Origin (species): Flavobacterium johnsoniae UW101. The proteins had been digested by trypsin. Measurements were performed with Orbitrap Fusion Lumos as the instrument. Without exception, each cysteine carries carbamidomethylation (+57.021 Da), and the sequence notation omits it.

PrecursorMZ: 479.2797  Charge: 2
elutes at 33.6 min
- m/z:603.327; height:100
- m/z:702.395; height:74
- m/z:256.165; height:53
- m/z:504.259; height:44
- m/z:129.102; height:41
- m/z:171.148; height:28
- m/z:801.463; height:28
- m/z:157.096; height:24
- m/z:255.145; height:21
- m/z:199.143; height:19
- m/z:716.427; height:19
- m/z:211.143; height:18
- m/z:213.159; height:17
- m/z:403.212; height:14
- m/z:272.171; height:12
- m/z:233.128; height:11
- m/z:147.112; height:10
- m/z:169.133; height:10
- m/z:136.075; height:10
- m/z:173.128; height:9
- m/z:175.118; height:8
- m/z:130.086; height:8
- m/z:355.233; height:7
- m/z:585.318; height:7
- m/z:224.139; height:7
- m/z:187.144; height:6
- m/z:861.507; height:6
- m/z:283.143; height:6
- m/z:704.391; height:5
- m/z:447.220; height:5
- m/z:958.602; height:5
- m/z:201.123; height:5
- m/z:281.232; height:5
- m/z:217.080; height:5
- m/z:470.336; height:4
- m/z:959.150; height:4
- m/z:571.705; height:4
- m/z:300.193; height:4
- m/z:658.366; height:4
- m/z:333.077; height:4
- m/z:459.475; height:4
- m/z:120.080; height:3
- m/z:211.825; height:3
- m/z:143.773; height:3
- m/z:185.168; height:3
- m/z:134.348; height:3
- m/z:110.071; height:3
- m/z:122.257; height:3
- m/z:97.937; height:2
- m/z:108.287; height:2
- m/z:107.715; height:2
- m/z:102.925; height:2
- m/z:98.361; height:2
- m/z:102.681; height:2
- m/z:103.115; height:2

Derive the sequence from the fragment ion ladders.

In neutral form, the 2+ precursor at m/z 479.2797 has a mass of 956.545 Da.

y ions in order from the C-terminus, measured from water plus a proton (19.018):
y1 175.118: +156.100 = R
y2 272.171: +97.053 = P
y3 403.212: +131.041 = M
y4 504.259: +101.047 = T
y5 603.327: +99.068 = V
y6 702.395: +99.068 = V
y7 801.463: +99.068 = V
Mass difference, last y ion to MH+: 156.09 = a gap that could be R, or G + V

b series, reading in from the N-terminus, initial value a proton (1.007):
b 157.096: +156.089 = a gap that could be R, or G + V
b 256.165: +99.069 = V
b 355.233: +99.068 = V

So far the sequence reads [156.089 Da]VVVTMPR, with masses in place of the unread parts.

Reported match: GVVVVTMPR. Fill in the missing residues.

156.089 = GV (calculated 156.090)
Calculated mass 956.548 Da; observed 956.545 Da.

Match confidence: very strong, 99%
Peak assignments: 603.327 y5; 702.395 y6; 256.165 b3; 504.259 y4; 129.102 a2; 171.148 internal VV-CO; 801.463 y7; 157.096 b2; 255.145 y2-NH3; 199.143 internal VV; 403.212 y3; 272.171 y2; 173.128 internal VT-CO; 175.118 y1; 355.233 b4; 585.318 y5-H2O; 201.123 internal VT; 300.193 internal VVT